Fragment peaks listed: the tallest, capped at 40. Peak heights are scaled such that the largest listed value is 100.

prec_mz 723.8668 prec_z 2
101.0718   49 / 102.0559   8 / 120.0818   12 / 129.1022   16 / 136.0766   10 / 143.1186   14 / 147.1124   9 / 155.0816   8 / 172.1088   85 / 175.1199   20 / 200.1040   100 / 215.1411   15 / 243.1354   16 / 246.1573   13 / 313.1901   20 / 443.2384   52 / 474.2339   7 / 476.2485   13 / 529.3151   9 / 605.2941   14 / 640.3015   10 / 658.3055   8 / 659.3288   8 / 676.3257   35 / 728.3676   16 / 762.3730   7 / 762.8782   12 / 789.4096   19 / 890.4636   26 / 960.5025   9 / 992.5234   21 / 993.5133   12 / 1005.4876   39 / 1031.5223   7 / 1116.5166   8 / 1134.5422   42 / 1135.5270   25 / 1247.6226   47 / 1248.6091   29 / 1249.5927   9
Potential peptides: {"(cam)-AALEDTLAETEAR": "leaning, 70%"}
Precursor neutral mass: 1445.719 Da
Interpreted peaks: 101.0718 a1, 102.0559 immonium E, 172.1088 a2, 175.1199 y1, 200.1040 b2, 215.1411 int TL, 243.1354 int LE, 246.1573 y2, 313.1901 b3, 476.2485 y4, 605.2941 y5, 640.3015 b6-18, 658.3055 b6, 676.3257 y6, 789.4096 y7, 890.4636 y8, 1005.4876 y9, 1116.5166 y10-18, 1134.5422 y10, 1247.6226 y11

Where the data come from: The sample was prepared from Homo sapiens. Recorded for this sample: material: kidney biopsy, formalin-fixed paraffin-embedded; clinical group: focal segmental glomerulosclerosis (children). The enzyme used for digestion was trypsin. Mass spectrometer Q Exactive HF, fragmentation HCD.